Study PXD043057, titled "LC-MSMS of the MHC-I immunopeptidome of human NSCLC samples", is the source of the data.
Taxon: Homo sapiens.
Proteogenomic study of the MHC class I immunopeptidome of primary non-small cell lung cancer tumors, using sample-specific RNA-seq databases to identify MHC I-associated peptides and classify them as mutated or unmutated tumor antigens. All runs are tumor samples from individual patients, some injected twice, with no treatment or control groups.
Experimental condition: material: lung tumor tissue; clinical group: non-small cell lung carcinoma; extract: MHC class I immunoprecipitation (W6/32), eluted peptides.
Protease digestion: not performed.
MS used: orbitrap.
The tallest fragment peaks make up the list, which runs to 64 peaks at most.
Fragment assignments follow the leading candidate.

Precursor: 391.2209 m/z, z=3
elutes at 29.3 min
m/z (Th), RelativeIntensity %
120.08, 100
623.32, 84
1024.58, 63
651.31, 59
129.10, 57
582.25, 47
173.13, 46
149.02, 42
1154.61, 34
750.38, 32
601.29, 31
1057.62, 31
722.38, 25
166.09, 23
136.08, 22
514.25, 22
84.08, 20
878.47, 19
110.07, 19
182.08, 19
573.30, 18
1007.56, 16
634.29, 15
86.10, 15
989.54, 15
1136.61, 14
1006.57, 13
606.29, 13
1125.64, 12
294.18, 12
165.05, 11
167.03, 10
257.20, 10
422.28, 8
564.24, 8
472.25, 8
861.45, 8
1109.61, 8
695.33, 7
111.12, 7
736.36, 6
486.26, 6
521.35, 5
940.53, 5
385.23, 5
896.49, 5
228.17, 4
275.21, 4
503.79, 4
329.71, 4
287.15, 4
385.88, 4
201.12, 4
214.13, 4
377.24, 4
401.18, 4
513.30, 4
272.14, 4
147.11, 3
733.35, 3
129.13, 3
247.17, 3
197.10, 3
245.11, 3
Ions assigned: 166.09 is y1+ +F; 294.18 is y2+ +K; 422.28 is y3+ +K; 521.35 is y4+ +V; 329.71 is y5++ +H; 214.13 is b2+ +GR; 514.25 is b4+ +WN; 651.31 is b5+ +H; 750.38 is b6+ +V; 878.47 is b7+ +K; 1006.57 is b8+ +K; 503.79 is b8++; 197.10 is b2-NH3+; 634.29 is b5-NH3+; 733.35 is b6-NH3+; 861.45 is b7-NH3+; 989.54 is b8-NH3+; 623.32 is a5+; 722.38 is a6+; 84.08 is K-NH3 immonium; 110.07 is H immonium; 120.08 is F immonium
Call: GRWNHVKKF, 0.99
Monoisotopic mass: 1170.6410 Da; Mass error: -0.1 ppm; Intensity explained: 44%; Backbone bonds with an ion: 6 of 8; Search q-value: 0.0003; Source protein: NEDD8-activating enzyme E1 catalytic subunit (UBA3, Q8TBC4)